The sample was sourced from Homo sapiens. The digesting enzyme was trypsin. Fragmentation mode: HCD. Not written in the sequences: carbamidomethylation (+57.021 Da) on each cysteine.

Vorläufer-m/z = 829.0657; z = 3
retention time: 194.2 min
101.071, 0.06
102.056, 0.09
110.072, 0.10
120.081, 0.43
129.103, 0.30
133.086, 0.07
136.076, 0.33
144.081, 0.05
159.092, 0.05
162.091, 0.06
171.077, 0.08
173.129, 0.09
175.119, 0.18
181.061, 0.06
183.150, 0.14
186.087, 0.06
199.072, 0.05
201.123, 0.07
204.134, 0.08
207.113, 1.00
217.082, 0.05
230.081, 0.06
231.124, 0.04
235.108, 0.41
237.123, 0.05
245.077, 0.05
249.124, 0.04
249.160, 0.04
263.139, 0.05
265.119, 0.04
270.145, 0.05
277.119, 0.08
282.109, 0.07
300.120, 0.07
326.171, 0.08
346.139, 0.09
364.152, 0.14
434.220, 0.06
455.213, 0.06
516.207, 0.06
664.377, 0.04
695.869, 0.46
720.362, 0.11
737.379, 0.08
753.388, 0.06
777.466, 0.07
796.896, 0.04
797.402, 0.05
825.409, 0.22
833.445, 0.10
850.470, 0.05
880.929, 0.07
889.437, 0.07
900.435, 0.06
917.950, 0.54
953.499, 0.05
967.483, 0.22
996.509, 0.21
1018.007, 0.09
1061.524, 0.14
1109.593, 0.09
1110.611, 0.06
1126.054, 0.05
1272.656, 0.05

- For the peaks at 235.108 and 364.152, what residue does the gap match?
  That is a gap of 129.044, so it matches glutamate (E) (residue mass 129.043).

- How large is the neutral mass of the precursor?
  2484.175 Da, calculated as (m/z − 1.00728) × 3.

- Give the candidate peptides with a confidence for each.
  SFESTVGQGSDTYIYIFRVCR
Match confidence: 99%

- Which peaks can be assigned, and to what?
  101.071: imm. Q
102.056: imm. E
120.081: imm. F
136.076: imm. Y
173.129: internal-TV-CO
175.119: y1
186.087: internal-GQ
199.072: internal-ES-H2O
201.123: internal-TV
207.113: a2
217.082: internal-ES
235.108: b2
237.123: internal-TY-CO
249.124: internal-FE-CO
265.119: internal-TY
277.119: internal-FE
346.139: b3-H2O
364.152: b3
434.220: y3
695.869: y10++
720.362: y5-NH3
753.388: y11++
796.896: y12++
797.402: y12++ isotope
825.409: y13++
833.445: y6-NH3
850.470: y6
880.929: y14-NH3++
889.437: y14++
917.950: y15++
967.483: y16++
996.509: y7-NH3
1018.007: y17++
1061.524: y18++
1109.593: y8-NH3
1126.054: y19++
1272.656: y9-NH3

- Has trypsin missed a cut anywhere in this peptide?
  1 (after R18).